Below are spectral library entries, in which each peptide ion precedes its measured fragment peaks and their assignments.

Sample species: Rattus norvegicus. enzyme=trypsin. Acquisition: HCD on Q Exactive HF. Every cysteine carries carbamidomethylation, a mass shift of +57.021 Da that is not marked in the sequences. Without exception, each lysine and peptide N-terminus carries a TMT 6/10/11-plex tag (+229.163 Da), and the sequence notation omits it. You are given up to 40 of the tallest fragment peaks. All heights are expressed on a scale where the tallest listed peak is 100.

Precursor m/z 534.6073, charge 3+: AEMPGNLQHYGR
101.0713 [11.8] <immonium Q>
110.0718 [63.4] <immonium H>
116.0708 [9.3]
120.0815 [22.9]
136.0756 [16.3] <immonium Y>
175.1190 [39.1] <y1>
230.1703 [88.1] <cleaved tag>
232.1402 [10.2] <y2>
248.1813 [28.1]
266.6345 [9.5] <y4++>
269.1238 [15.5] <int PGN>
289.1698 [11.1]
304.3005 [11.9]
331.2187 [9.3]
346.7076 [100.0]
365.7079 [18.7]
376.2761 [56.2]
379.7037 [27.3]
395.2044 [20.5] <y3>
404.2220 [22.8]
430.2520 [31.9] <b2>
436.7283 [32.3]
463.3095 [24.0]
502.3033 [16.0]
525.7985 [15.4]
531.3304 [17.9]
532.2625 [34.6] <y4>
561.2922 [57.1] <b3>
621.8073 [10.2]
633.4138 [45.1]
643.2932 [11.6] <y5-NH3>
660.3197 [25.4] <y5>
715.3652 [19.7] <b5>
721.8678 [16.9]
732.4892 [10.3]
789.4000 [11.1]
793.4265 [15.4]
829.4116 [29.6] <b6>
908.4576 [29.8]
911.4568 [10.0]
Probability: 0.99